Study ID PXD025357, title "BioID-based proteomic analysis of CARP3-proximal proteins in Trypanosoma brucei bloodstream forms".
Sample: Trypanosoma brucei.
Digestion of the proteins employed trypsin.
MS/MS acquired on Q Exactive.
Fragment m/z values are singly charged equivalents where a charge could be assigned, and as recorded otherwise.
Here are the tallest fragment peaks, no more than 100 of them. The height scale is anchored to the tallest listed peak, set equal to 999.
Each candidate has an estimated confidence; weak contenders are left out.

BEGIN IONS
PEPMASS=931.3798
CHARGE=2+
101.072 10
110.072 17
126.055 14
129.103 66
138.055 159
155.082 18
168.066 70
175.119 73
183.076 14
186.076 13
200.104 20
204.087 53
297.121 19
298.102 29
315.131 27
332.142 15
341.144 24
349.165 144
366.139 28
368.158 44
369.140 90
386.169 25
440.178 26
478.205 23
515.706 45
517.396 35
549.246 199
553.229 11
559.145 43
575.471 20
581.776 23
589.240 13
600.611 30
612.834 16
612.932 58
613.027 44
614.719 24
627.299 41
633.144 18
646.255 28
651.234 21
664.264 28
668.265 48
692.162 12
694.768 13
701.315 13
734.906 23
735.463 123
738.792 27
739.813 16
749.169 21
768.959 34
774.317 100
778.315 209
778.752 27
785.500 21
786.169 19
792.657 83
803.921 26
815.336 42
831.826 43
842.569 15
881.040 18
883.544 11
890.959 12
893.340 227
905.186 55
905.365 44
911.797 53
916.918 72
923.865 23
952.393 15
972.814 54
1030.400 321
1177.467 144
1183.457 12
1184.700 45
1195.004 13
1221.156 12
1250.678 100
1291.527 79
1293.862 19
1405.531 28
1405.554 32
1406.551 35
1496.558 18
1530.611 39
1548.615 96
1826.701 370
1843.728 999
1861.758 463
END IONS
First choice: QADAANNFHDNDAEC[+71.0371]R
Reliability: 90%
Competing matches: none
Modified residues: propionamide on C15; Chemical formula: C73H108N26O30S; Intensity explained: 46%; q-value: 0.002; Source protein: Variant surface glycoprotein MITAT 1.2 (P26332); Location: 199-214; Species: Trypanosoma brucei; Order taken from the database: Q1-A2
Annotation: 175.119 -> y_1; 349.165 -> y_2; 478.205 -> y_3; 549.246 -> y_4; 664.264 -> y_5; 778.315 -> y_6; 893.340 -> y_7; 1030.400 -> y_8; 515.706 -> y_8 2+; 1177.467 -> y_9; 589.240 -> y_9 2+; 1291.527 -> y_10; 646.255 -> y_10 2+; 1405.554 -> y_11; 738.792 -> y_12 2+; 774.317 -> y_13 2+; 831.826 -> y_14 2+; 200.104 -> b_2; 315.131 -> b_3; 386.169 -> b_4; 332.142 -> y_2-NH3; 694.768 -> y_11-NH3 2+; 1530.611 -> y_13-NH3; 183.076 -> b_2-NH3; 297.121 -> b_3-H2O; 298.102 -> b_3-NH3; 368.158 -> b_4-H2O; 369.140 -> b_4-NH3; 440.178 -> b_5-NH3; 553.229 -> b_6-H2O; 668.265 -> b_7-NH3; 815.336 -> b_8-NH3; 952.393 -> b_9-NH3; 1496.558 -> b_14-NH3; 101.072 -> a_1; 1861.758 -> prec; 110.072 -> imm(H); 1406.551 -> y_11 iso1